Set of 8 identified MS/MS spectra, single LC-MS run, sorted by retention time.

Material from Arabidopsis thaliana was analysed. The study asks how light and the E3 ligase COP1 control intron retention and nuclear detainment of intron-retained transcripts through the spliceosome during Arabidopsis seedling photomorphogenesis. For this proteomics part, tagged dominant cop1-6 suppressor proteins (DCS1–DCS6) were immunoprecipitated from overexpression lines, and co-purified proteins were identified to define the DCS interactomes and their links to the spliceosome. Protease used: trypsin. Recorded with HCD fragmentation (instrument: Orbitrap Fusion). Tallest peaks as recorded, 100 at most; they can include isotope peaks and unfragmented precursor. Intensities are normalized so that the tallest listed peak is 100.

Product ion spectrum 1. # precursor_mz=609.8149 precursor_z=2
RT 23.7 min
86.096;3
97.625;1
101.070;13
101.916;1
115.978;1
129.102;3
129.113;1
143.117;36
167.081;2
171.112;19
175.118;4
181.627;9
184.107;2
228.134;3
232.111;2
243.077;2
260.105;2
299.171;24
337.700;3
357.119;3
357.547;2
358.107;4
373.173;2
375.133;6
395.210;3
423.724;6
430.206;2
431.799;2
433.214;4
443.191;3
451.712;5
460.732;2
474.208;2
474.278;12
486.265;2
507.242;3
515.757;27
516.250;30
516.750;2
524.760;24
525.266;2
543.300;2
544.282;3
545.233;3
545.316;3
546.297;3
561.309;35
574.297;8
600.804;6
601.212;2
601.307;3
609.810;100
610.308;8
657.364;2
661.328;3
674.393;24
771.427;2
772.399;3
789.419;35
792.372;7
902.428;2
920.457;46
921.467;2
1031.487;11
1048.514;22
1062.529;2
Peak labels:
y4: 474.278
y5: 561.309
y6: 674.393
y6++: 337.700
y7: 789.419
y7++: 395.210
y8: 920.457
y8++: 460.732
y9: 1048.514
y9++: 524.760
y10++: 574.297
b2: 171.112
b3: 299.171
b4: 430.206
b5: 545.233
y1-H2O: 129.102
y5-H2O: 543.300
y5-NH3: 544.282
y6-NH3: 657.364
y7-NH3: 772.399
y9-NH3: 1031.487
y9-H2O++: 515.757
y9-NH3++: 516.250
a2: 143.117
p-H2O++: 600.804
p++: 609.810
int. VQ: 228.134
int. QM-CO: 232.111
int. QM: 260.105
int. DISG: 373.173
int. QMD: 375.133
imm(L/I): 86.096
imm(Q): 101.070
imm(R): 129.113
y9-NH3++ isotope: 516.750
y9++ isotope: 525.266
p-H2O++ isotope: 601.307
p++ isotope: 610.308
y8 isotope: 921.467
Best hit: AVQMDISGNRK (prob. 0.99)
Modified residues: none
Precursor neutral mass: 1217.615 Da
Specificity: one end was not made by the enzyme

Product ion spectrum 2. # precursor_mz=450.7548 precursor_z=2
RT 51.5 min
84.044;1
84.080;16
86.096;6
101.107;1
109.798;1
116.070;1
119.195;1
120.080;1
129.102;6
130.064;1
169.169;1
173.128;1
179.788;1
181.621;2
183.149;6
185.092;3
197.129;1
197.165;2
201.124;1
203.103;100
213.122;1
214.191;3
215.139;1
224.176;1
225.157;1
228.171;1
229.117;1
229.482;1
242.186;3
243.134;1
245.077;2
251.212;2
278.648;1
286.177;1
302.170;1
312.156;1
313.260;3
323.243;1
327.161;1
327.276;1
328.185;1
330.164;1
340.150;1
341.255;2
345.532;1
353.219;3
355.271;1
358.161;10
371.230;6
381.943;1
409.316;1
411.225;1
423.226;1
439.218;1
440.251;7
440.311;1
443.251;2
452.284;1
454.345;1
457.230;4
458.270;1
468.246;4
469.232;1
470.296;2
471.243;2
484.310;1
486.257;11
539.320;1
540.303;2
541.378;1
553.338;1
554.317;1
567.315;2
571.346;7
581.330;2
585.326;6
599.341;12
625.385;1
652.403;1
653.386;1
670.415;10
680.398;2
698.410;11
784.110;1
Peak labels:
y2: 203.103
y3: 302.170
b2: 242.186
b3: 371.230
b4: 486.257
b5: 599.341
b6: 698.410
y2-H2O: 185.092
b2-H2O: 224.176
b2-NH3: 225.157
b3-H2O: 353.219
b4-H2O: 468.246
b4-NH3: 469.232
b5-H2O: 581.330
b6-H2O: 680.398
a1: 101.107
a2: 214.191
a5: 571.346
a6: 670.415
int. VP: 197.129
int. DI-CO: 201.124
int. LE-CO: 215.139
int. DI: 229.117
int. LE: 243.134
int. ED: 245.077
int. DIV: 328.185
int. LED-H2O: 340.150
int. LED: 358.161
int. EDIV: 457.230
int. LEDI: 471.243
imm(E-H2O): 84.044
imm(K-NH3): 84.080
imm(L/I): 86.096
Best hit: KLEDIVPS (prob. 0.98)
Modified residues: none
Precursor neutral mass: 899.495 Da
Specificity: one end was not made by the enzyme

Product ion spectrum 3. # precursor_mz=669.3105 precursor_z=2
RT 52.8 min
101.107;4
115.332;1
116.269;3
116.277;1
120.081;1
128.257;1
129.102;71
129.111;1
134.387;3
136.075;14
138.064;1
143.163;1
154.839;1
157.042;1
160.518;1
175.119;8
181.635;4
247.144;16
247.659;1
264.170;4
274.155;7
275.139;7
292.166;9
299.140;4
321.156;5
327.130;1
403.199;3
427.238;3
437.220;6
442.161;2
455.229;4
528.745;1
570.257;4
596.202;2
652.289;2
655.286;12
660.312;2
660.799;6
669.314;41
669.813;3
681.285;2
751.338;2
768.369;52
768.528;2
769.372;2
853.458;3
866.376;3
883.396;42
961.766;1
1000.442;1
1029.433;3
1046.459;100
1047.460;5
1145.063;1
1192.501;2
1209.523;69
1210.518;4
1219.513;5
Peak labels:
y1: 175.119
y5: 655.286
y6: 768.369
y7: 883.396
y8: 1046.459
y9: 1209.523
b2: 292.166
b3: 455.229
b4: 570.257
b8: 1000.442
y2-NH3: 321.156
y6-NH3: 751.338
y7-NH3: 866.376
y8-NH3: 1029.433
y9-NH3: 1192.501
b2-H2O: 274.155
b2-NH3: 275.139
b3-H2O: 437.220
a1: 101.107
a2: 264.170
a3: 427.238
p-H2O++: 660.312
p-NH3++: 660.799
p++: 669.314
int. YYD: 442.161
imm(Y): 136.075
p++ isotope: 669.813
y6 isotope: 769.372
y8 isotope: 1047.460
y9 isotope: 1210.518
Best hit: KYYDID(-18.01)GYYR (prob. 0.85)
Modified residues: dehydration on D6
Precursor neutral mass: 1336.606 Da

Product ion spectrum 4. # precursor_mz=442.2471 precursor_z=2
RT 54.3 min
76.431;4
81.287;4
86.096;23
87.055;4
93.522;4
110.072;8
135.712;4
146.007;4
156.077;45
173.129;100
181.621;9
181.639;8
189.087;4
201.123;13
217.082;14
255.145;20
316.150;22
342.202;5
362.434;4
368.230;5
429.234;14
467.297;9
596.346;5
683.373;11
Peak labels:
y1: 156.077
y2: 255.145
y3: 368.230
y4: 467.297
y5: 596.346
y6: 683.373
b2: 201.123
a2: 173.129
int. SE-CO: 189.087
int. SE: 217.082
int. SEV: 316.150
int. EVL: 342.202
int. LSEV: 429.234
imm(L/I): 86.096
imm(H): 110.072
Best hit: SLSEVLVH (prob. 0.99)
Modified residues: none
Precursor neutral mass: 882.480 Da
Specificity: one end was not made by the enzyme

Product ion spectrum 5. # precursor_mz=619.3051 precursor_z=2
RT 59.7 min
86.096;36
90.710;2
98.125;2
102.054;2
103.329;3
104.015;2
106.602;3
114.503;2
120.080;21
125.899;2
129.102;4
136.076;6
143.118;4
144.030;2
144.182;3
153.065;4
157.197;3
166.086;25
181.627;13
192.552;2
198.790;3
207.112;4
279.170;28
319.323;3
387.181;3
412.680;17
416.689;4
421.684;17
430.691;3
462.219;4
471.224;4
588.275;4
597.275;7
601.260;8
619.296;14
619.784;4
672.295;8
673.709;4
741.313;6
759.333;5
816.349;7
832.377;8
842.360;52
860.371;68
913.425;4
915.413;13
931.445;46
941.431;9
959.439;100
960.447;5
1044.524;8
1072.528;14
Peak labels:
y1: 166.086
y2: 279.170
b5: 601.260
b6: 672.295
b7: 759.333
b8: 860.371
b8++: 430.691
b9: 959.439
b10: 1072.528
b7-H2O: 741.313
b8-H2O: 842.360
b8-H2O++: 421.684
b9-H2O: 941.431
b9-H2O++: 471.224
a1: 102.054
a8: 832.377
a9: 931.445
imm(L/I): 86.096
imm(F): 120.080
b9 isotope: 960.447
Best hit: EGREEASTVIF (prob. 0.99)
Modified residues: none
Precursor neutral mass: 1236.596 Da
Specificity: one end was not made by the enzyme

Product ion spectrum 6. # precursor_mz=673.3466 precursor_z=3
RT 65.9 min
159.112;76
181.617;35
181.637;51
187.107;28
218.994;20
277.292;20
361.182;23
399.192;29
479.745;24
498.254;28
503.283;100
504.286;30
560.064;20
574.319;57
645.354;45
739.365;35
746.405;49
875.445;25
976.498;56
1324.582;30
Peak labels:
y5: 503.283
y6: 574.319
y7: 645.354
y8: 746.405
y9: 875.445
y10: 976.498
b2: 187.107
y10-H2O++: 479.745
a2: 159.112
int. PETAV: 498.254
y5 isotope: 504.286
Best hit: SVPETAVATSVTETAAPATSK (prob. 0.90)
Modified residues: none
Precursor neutral mass: 2017.018 Da
Specificity: one end was not made by the enzyme

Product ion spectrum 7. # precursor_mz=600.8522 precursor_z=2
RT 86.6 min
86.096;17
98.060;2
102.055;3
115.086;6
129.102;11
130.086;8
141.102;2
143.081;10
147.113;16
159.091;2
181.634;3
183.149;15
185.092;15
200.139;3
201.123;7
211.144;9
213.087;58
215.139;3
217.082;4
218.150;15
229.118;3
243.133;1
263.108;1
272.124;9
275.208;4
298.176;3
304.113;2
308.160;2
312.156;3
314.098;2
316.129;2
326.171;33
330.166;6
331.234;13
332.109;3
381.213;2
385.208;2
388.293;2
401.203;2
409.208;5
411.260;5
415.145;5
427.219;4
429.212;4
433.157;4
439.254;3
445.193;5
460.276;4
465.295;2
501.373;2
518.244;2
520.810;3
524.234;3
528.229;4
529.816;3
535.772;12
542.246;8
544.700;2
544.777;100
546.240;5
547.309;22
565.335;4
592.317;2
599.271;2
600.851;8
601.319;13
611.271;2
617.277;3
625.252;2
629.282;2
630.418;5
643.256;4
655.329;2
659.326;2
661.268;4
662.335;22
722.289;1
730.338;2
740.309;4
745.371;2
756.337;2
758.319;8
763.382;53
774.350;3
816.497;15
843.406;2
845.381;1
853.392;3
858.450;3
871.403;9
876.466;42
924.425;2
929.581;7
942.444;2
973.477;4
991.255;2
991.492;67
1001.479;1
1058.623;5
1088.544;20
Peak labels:
y1: 147.113
y2: 275.208
y3: 388.293
y4: 501.373
y5: 630.418
y6: 816.497
y7: 929.581
y7++: 465.295
y8: 1058.623
y8++: 529.816
y9++: 565.335
b2: 143.081
b3: 272.124
b4: 385.208
y1-H2O: 129.102
y1-NH3: 130.086
y8-H2O++: 520.810
a2: 115.086
p++: 600.851
imm(L/I): 86.096
imm(E): 102.055
imm(W): 159.091
Best hit: AAELWELLKK (prob. 0.90)
Modified residues: none
Precursor neutral mass: 1199.690 Da
Specificity: one end was not made by the enzyme

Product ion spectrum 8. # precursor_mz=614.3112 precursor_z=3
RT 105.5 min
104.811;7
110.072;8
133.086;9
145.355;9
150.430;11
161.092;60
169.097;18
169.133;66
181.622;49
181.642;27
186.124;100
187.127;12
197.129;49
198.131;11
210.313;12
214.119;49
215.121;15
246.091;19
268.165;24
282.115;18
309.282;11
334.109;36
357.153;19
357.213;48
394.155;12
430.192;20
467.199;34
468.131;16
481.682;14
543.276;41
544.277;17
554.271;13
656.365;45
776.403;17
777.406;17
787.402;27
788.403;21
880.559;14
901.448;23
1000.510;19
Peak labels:
y2: 161.092
y4: 357.213
b2: 214.119
b4: 430.192
b5: 543.276
b6: 656.365
b7: 787.402
b8: 901.448
b9: 1000.510
a2: 186.124
int. AP: 169.097
int. PV-CO: 169.133
int. PV: 197.129
int. MN: 246.091
int. APV: 268.165
a2 isotope: 187.127
int. PV isotope: 198.131
b2 isotope: 215.121
b5 isotope: 544.277
b7 isotope: 788.403
Best hit: NVTDLIMNVGAGGGGGAPVAA (prob. 0.90)
Modified residues: none
Precursor neutral mass: 1839.912 Da
Specificity: one end was not made by the enzyme